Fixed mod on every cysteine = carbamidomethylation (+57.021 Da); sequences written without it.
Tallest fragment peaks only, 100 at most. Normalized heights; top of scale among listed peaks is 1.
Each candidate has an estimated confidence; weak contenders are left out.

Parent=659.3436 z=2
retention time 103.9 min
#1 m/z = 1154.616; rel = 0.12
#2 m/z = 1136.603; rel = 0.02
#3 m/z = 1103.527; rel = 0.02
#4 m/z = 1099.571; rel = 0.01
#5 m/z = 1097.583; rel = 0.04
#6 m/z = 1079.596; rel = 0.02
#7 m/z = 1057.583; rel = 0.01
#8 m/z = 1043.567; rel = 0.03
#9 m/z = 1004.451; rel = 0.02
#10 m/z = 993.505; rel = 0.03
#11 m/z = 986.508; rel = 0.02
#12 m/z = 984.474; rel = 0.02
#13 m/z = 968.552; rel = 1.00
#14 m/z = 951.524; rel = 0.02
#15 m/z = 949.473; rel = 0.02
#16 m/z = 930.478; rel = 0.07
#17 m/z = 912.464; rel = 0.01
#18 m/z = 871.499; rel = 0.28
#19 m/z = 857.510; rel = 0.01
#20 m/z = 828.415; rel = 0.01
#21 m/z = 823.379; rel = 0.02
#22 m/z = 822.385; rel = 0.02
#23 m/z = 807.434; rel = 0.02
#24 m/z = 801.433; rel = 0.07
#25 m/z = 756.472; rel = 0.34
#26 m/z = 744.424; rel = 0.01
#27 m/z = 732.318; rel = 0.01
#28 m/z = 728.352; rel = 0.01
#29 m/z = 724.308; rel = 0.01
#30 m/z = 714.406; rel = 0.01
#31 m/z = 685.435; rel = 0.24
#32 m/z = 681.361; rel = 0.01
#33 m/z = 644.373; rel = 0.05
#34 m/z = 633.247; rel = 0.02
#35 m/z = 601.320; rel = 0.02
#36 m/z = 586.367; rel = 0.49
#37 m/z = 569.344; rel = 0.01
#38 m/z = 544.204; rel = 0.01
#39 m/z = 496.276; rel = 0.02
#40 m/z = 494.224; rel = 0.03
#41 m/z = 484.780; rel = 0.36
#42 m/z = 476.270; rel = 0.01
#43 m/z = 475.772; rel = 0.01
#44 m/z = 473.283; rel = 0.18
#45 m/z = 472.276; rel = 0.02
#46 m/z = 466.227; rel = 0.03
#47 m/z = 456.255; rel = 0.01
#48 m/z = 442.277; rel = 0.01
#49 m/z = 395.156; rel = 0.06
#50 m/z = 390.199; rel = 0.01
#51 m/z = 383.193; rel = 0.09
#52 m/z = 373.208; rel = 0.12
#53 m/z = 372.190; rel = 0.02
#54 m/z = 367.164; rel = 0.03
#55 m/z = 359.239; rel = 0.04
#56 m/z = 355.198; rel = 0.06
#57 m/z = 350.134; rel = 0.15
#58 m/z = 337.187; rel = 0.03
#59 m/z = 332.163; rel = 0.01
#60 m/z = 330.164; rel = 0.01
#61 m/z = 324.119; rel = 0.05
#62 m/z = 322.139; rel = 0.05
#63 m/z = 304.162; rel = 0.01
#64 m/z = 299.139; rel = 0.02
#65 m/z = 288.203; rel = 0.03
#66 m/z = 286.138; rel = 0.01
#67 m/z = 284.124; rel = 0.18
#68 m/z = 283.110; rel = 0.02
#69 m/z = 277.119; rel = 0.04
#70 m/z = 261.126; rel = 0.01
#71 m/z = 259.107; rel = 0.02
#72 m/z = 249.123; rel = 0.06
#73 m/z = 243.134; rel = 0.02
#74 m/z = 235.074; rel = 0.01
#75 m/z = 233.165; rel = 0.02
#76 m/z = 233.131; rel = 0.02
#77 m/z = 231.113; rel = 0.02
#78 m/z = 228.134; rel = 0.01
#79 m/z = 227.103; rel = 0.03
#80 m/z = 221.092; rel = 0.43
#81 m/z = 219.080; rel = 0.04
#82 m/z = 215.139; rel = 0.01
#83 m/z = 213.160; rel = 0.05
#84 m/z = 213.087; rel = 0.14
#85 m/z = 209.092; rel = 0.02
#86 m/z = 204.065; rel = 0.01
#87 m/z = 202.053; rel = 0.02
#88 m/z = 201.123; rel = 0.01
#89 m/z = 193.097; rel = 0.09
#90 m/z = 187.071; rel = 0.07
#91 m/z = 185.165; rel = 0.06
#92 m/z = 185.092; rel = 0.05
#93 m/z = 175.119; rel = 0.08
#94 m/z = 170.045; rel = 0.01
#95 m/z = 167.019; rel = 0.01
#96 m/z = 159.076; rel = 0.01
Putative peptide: YGEPDAVINAIR, high
Modifications: none; Formula: C58H92N16O19; Error: +0.1 ppm; Share of listed intensity explained: 76%; Bond coverage: 11 of 11; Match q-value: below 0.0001; Stretches of unproven order: none
Marked peaks: 159.076: int GE-CO | 175.119: y1 | 185.092: int PD-CO | 185.165: int VI-CO | 187.071: int GE | 193.097: a2 | 209.092: int EP-H2O | 213.087: int PD | 213.160: int VI | 221.092: b2 | 227.103: int EP | 228.134: int IN | 284.124: int GEP | 286.138: int DAV | 288.203: y2 | 322.139: a3 | 350.134: b3 | 359.239: y3 | 383.193: int PDAV | 456.255: y4-NH3 | 473.283: y4 | 475.772: y9-H2O²⁺ | 476.270: y9-NH3²⁺ | 484.780: y9²⁺ | 496.276: int PDAVI | 544.204: b5-H2O | 569.344: y5-NH3 | 586.367: y5 | 633.247: b6 | 685.435: y6 | 732.318: b7 | 756.472: y7 | 871.499: y8 | 951.524: y9-NH3 | 968.552: y9 | 1136.603: y11-H2O | 1154.616: y11

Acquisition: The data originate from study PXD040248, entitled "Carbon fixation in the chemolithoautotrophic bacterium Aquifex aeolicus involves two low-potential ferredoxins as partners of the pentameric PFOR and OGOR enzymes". Sample species: Aquifex aeolicus. Sample conditions: strain: VF5; material: cells; medium: SME mineral medium with thiosulfate under H2/CO2; time: late exponential phase; extract: total protein extract (5% SDS), S-Trap digestion. The proteins had been digested by trypsin. Acquisition: HCD on Q Exactive.